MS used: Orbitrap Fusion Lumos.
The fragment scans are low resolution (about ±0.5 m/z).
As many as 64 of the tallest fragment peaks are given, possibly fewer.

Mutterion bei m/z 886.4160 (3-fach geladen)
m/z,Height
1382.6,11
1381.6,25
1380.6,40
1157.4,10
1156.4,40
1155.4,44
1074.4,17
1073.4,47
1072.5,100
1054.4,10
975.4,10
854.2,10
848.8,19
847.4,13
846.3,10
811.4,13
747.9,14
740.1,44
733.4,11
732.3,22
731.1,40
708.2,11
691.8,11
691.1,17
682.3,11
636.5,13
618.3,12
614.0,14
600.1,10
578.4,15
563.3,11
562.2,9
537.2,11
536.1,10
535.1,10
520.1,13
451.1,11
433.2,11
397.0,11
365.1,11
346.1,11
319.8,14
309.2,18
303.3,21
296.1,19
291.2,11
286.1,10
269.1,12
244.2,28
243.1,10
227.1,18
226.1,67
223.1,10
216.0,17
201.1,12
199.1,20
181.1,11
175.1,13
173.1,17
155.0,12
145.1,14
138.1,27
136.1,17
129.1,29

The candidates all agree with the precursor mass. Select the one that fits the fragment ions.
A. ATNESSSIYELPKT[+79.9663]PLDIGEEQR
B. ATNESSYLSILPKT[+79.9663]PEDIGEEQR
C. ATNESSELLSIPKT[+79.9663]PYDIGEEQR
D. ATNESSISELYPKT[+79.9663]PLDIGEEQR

The answer is B.

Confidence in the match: secure
Peak assignments: [(175.1, "y1"), (303.3, "y2"), (618.3, "y5"), (846.3, "y7"), (975.4, "y8"), (1072.5, "y9"), (740.1, "y12²⁺"), (173.1, "b2"), (286.1, "y2-NH3"), (1054.4, "y9-H2O"), (1155.4, "y10-H3PO4"), (578.4, "y10-H3PO4²⁺"), (682.3, "y11-H2O²⁺"), (847.4, "y15-H3PO4²⁺"), (155.0, "b2-H2O"), (269.1, "b3-H2O"), (145.1, "a2"), (562.2, "a6"), (691.1, "y12-H3PO4²⁺ or y11²⁺"), (136.1, "imm Y"), (1073.4, "y9 isotope"), (1156.4, "y10-H3PO4 isotope")]